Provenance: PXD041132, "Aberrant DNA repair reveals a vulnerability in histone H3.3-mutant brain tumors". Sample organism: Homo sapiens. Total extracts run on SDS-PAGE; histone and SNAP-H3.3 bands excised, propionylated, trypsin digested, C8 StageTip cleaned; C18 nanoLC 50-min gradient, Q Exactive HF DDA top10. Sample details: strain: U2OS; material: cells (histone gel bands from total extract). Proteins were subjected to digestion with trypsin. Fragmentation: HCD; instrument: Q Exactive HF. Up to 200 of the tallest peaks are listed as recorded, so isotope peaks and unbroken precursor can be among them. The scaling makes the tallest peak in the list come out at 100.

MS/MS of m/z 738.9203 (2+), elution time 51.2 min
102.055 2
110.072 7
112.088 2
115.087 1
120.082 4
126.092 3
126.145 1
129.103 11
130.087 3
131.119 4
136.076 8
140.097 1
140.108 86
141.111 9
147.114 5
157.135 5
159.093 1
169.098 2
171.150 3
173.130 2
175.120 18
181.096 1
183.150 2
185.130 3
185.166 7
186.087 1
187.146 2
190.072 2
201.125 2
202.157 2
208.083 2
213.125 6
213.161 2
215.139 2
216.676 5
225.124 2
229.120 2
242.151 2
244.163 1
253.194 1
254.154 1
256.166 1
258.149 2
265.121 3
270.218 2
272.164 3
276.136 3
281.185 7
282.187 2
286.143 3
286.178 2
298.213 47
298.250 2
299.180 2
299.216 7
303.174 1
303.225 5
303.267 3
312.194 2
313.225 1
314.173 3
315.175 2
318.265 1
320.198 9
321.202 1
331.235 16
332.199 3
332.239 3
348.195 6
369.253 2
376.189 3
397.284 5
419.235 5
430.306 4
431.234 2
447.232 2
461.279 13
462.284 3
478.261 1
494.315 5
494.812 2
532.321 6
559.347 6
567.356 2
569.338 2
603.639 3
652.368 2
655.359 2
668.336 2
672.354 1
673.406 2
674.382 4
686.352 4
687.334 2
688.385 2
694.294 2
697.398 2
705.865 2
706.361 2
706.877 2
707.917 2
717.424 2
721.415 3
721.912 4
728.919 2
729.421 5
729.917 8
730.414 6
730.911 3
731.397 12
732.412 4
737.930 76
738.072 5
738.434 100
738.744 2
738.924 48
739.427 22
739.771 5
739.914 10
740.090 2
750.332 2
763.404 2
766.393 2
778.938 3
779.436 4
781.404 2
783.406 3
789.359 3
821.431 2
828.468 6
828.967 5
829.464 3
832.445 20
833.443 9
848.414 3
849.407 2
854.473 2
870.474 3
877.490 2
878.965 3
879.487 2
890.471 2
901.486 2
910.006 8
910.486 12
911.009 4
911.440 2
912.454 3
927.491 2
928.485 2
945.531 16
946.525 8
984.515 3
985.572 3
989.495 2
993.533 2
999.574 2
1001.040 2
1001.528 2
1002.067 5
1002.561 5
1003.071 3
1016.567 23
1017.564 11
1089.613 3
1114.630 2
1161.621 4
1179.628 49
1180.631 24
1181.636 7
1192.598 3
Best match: LK(prop)YALTGDEVK(prop)K
How sure: probable
PTMs: propionylation on K2 and propionylation on K11; Molecular formula: C68H113N15O21; Calculated monoisotopic mass: 1475.8235 Da; Share of listed intensity explained: 42%; Bond coverage: 10 of 11; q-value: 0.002; Precursor neutral mass: 1475.826 Da
Fragment ions: 102.055 [E immonium], 129.103 [y_1-H2O], 130.087 [y_1-NH3], 136.076 [Y immonium], 147.114 [y_1], 157.135 [AL-CO internal], 185.130 [AL internal], 187.146 [LT-CO internal], 201.125 [EV-CO internal], 215.139 [LT internal], 229.120 [EV internal], 270.218 [a_2], 272.164 [LTG internal], 281.185 [b_2-NH3], 282.187 [b_2-NH3 iso1], 286.178 [ALT internal], 298.213 [b_2], 299.216 [b_2 iso1], 313.225 [y_2-H2O], 320.198 [K(prop)Y-CO internal], 321.202 [K(prop)Y-CO internal iso1], 331.235 [y_2], 332.239 [y_2 iso1], 348.195 [K(prop)Y internal], 430.306 [y_3], 461.279 [b_3], 462.284 [b_3 iso1], 532.321 [b_4], 559.347 [y_4], 674.382 [y_5], 729.421 [b_6-NH3], 729.917 [precursor-H2O^2+], 730.414 [precursor-H2O^2+ iso1], 730.911 [precursor-H2O^2+ iso2], 731.397 [y_6], 738.924 [precursor^2+], 739.427 [precursor^2+ iso1], 832.445 [y_7], 833.443 [y_7 iso1], 945.531 [y_8], 1016.567 [y_9], 1017.564 [y_9 iso1], 1161.621 [y_10-H2O], 1179.628 [y_10], 1180.631 [y_10 iso1], 1181.636 [y_10 iso2]